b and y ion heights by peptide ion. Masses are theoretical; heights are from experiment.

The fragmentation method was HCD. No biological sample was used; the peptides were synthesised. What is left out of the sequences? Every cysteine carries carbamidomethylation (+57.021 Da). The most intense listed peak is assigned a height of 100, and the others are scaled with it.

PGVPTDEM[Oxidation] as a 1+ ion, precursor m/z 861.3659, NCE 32
(155.0815 14) <b2>,
(166.0532 10) <y1>,
(254.1499 15) <b3>,
(295.0958 6) <y2>,
(351.2027 7) <b4>,
(410.1228 12) <y3>,
(452.2504 5) <b5>,
(511.1704 6) <y4>,
(567.2773 14) <b6>,
(608.2232 100) <y5>,
(696.3199 4) <b7>,
(707.2916 6) <y6>

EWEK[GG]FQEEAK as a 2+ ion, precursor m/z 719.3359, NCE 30
(147.1128 20) <y1>,
(218.1499 36) <y2>,
(316.1292 12) <b2>,
(347.1925 18) <y3>,
(445.1718 3) <b3>,
(476.2351 31) <y4>,
(497.2536 11) <y7++>,
(561.7749 7) <y8++>,
(604.2937 34) <y5>,
(654.8146 11) <y9++>,
(687.3097 3) <b4>,
(751.3621 100) <y6>,
(834.3781 2) <b5>,
(962.4366 3) <b6>,
(993.5000 49) <y7>,
(1122.5426 44) <y8>

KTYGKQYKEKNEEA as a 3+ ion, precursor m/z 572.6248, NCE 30
(230.1499 4) <b2>,
(424.2114 3) <y7++>,
(499.2769 7) <b8++>,
(563.7982 4) <b9++>,
(578.3297 10) <b5>,
(590.2780 7) <y5>,
(627.8457 4) <b10++>,
(633.8199 4) <y10++>,
(662.3306 13) <y11++>,
(719.3206 12) <y6>,
(743.8622 52) <y12++>,
(749.3884 17) <b12++>,
(794.3861 100) <y13++>,
(813.9097 6) <b13++>,
(847.4156 9) <y7>,
(869.4516 6) <b7>,
(1010.4789 8) <y8>

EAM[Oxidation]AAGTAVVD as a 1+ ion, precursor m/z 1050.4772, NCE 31
(348.1224 72) <b3>,
(419.1595 72) <b4>,
(490.1966 100) <b5>,
(648.2657 47) <b7>,
(719.3029 80) <b8>,
(818.3713 40) <b9>

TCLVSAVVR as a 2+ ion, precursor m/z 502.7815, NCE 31
(175.1190 8) <y1>,
(262.0856 55) <b2>,
(274.1874 3) <y2>,
(373.2558 4) <y3>,
(375.1697 22) <b3>,
(444.2929 9) <y4>,
(452.2577 2) <y8++>,
(474.2381 2) <b4>,
(531.3250 64) <y5>,
(630.3933 79) <y6>,
(743.4774 100) <y7>,
(903.5081 5) <y8>

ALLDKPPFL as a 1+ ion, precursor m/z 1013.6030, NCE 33
(185.1284 14) <b2>,
(279.1703 5) <y2>,
(298.2125 4) <b3>,
(376.2231 18) <y3>,
(413.2395 5) <b4>,
(473.2758 100) <y4>,
(601.3708 4) <y5>,
(638.3872 8) <b6>

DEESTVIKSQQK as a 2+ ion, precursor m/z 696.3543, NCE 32
(147.1128 16) <y1>,
(245.0768 100) <b2>,
(275.1714 11) <y2>,
(366.2242 2) <y6++>,
(374.1194 50) <b3>,
(403.2299 6) <y3>,
(415.7584 4) <y7++>,
(461.1514 11) <b4>,
(466.2822 11) <y8++>,
(490.2620 56) <y4>,
(509.7982 29) <y9++>,
(562.1991 7) <b5>,
(574.3195 36) <y10++>,
(618.3569 72) <y5>,
(638.8408 15) <y11++>,
(661.2675 9) <b6>,
(731.4410 94) <y6>,
(774.3516 4) <b7>,
(830.5094 47) <y7>,
(931.5571 40) <y8>,
(989.4786 5) <b9>,
(1018.5891 57) <y9>,
(1117.5371 6) <b10>,
(1147.6317 20) <y10>,
(1245.5957 4) <b11>

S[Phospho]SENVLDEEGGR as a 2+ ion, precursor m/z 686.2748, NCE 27
(175.1190 4) <y1>,
(289.1619 11) <y3>,
(418.2045 7) <y4>,
(498.1232 3) <b4>,
(547.2471 18) <y5>,
(597.1916 3) <b5>,
(662.2740 55) <y6>,
(775.3581 100) <y7>,
(874.4265 21) <y8>,
(988.4694 16) <y9>,
(1117.5120 2) <y10>

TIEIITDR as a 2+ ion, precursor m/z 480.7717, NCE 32
(175.1190 23) <y1>,
(215.1390 29) <b2>,
(290.1459 2) <y2>,
(344.1816 11) <b3>,
(391.1936 14) <y3>,
(457.2657 1) <b4>,
(504.2776 27) <y4>,
(617.3617 32) <y5>,
(746.4043 100) <y6>,
(859.4883 2) <y7>

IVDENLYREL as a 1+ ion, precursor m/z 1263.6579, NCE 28
(417.2456 3) <y3>,
(571.2722 4) <b5>,
(580.3090 3) <y4>,
(684.3563 7) <b6>,
(807.4359 27) <y6>,
(847.4196 3) <b7>,
(936.4785 100) <y7>,
(1003.5208 11) <b8>,
(1051.5055 6) <y8>,
(1132.5634 14) <b9>,
(1150.5739 36) <y9>